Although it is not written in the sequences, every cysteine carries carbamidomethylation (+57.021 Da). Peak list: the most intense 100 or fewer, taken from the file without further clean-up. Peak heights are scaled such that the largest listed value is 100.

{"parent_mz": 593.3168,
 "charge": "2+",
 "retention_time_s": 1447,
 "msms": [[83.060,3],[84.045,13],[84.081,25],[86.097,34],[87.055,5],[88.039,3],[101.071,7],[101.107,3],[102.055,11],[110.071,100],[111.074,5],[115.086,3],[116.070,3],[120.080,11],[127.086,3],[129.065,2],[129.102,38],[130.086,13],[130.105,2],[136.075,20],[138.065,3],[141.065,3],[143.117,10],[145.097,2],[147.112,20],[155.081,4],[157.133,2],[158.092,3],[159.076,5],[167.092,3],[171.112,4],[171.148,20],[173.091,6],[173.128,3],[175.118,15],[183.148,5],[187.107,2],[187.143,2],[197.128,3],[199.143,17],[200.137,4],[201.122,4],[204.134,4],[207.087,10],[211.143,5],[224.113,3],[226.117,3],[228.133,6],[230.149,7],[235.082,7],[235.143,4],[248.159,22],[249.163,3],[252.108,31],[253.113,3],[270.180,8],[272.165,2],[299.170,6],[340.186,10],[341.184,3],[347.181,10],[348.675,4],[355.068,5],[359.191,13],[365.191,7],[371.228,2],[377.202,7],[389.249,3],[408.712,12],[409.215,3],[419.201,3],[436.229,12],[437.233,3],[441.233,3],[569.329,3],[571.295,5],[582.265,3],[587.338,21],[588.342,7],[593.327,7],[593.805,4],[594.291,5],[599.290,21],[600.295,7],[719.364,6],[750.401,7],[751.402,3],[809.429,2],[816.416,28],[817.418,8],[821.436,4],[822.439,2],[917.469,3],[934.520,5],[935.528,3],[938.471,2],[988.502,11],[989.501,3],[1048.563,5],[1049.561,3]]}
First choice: HNLAYPIETK
ID confidence: 0.99
Next best: n/a
Chemical formula: C54H84N14O16
Theoretical neutral mass: 1184.6190 Da
Mass error: +0.1 ppm
Intensity explained: 67%
Cleavages seen: 9 of 9
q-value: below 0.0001
From protein: Small ribosomal subunit protein bS6c (rps6, A0T0L0)
Organism: Phaeodactylum tricornutum
Precursor neutral mass: 1184.619 Da
Peak identities: 147.112 y_1, 248.159 y_2, 377.202 y_3, 587.338 y_5, 750.401 y_6, 821.436 y_7, 934.520 y_8, 1048.563 y_9, 252.108 b_2, 365.191 b_3, 436.229 b_4, 599.290 b_5, 348.675 b_6^2+, 809.429 b_7, 938.471 b_8, 129.102 y_1-H2O, 130.086 y_1-NH3, 230.149 y_2-H2O, 359.191 y_3-H2O, 569.329 y_5-H2O, 235.082 b_2-NH3, 347.181 b_3-H2O, 419.201 b_4-NH3, 582.265 b_5-NH3, 224.113 a_2, 571.295 a_5, 183.148 internal PI-CO, 200.137 internal NL-CO, 211.143 internal PI, 228.133 internal NL, 299.170 internal NLA, 340.186 internal PIE, 441.233 internal PIET, 84.045 imm E-H2O, 84.081 imm K-NH3, 86.097 imm L/I, 87.055 imm N, 101.107 imm K, 102.055 imm E, 110.071 imm H, 136.075 imm Y, 111.074 imm H M+1, 130.105 y_1-H2O M+1, 249.163 y_2 M+1, 253.113 b_2 M+1, 437.233 b_4 M+1, 588.342 y_5 M+1, 600.295 b_5 M+1, 751.402 y_6 M+1, 822.439 y_7 M+1, 935.528 y_8 M+1, 1049.561 y_9 M+1

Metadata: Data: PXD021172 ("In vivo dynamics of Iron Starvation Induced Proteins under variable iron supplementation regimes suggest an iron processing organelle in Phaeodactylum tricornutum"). This one is from Phaeodactylum tricornutum. Conditions of this sample: material: cells. Digestion enzyme: trypsin. The mass spectrometer was Q Exactive Plus.